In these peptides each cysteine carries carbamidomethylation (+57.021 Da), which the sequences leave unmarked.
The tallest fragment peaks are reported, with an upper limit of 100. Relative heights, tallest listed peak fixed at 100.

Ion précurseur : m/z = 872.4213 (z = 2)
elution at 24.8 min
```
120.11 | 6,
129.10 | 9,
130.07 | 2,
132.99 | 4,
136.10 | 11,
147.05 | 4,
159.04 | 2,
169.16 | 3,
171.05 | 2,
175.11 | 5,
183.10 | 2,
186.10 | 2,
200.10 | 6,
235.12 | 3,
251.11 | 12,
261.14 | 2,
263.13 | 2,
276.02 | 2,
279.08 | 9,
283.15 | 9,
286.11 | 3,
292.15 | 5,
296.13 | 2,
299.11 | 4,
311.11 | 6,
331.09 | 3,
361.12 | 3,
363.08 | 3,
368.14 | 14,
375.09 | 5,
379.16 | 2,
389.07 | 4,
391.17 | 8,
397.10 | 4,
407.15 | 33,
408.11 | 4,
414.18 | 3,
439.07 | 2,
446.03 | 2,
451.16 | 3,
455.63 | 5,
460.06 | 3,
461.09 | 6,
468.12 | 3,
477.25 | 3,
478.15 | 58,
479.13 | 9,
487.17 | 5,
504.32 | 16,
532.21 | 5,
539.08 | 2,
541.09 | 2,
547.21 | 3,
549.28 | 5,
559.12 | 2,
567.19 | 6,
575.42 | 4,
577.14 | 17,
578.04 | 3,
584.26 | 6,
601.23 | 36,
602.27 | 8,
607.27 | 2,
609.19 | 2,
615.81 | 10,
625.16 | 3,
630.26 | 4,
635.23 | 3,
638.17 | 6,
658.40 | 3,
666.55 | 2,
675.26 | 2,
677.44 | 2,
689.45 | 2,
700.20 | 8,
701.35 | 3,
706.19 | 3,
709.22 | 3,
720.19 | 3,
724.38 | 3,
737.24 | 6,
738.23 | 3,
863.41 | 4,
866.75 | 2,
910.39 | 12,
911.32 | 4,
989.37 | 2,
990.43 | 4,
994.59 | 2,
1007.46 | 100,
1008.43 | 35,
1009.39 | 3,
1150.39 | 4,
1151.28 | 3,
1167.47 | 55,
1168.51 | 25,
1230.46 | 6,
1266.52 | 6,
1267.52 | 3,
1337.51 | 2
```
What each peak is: y_1+ +R (175.11), y_3+ +AE (375.09), y_5+ +PE (601.23), y_6+ +V (700.20), y_8+ +PL (910.39), y_9+ +P (1007.46), y_10+ +C (1167.47), y_11+ +V (1266.52), y_12+ +A (1337.51), b_2+ +DY (279.08), b_4+ +QA (478.15), b_5+ +V (577.14), b_6+ +C (737.24), y_2-H2O+ (286.11), y_4-NH3+ (487.17), y_9-NH3+ (990.43), b_3-H2O+ (389.07), b_4-H2O+ (460.06), b_4-NH3+ (461.09), b_5-H2O+ (559.12), b_6-NH3+ (720.19), a_2+ (251.11), a_3+ (379.16), a_5+ (549.28), a_6+ (709.22), b_3+ or y_7++ (407.15), y_9++ or y_4+ (504.32), imm(Y) (136.10), b_4+ iso1 (479.13), b_5+ iso1 (578.04), y_5+ iso1 (602.27), y_6+ iso1 (701.35), b_6+ iso1 (738.23), y_8+ iso1 (911.32), y_9+ iso1 (1008.43), y_10+ iso1 (1168.51), y_11+ iso1 (1267.52)
Putative peptide: DYQAVCPPLVPEAER, 99%
Mods: only the fixed ones | Theoretical neutral mass: 1742.8298 Da | Precursor error: -1.0 ppm | Explained intensity: 69% | Cleavages seen: 10 of 14 | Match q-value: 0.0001

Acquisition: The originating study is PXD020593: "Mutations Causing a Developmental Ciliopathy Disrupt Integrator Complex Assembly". The study's record names Drosophila melanogaster and Homo sapiens. Experimental condition: strain: S2. Peptides were produced with trypsin as the protease. MS/MS acquired on Orbitrap Fusion. Fragment masses are of low resolution, good to about 0.5 m/z.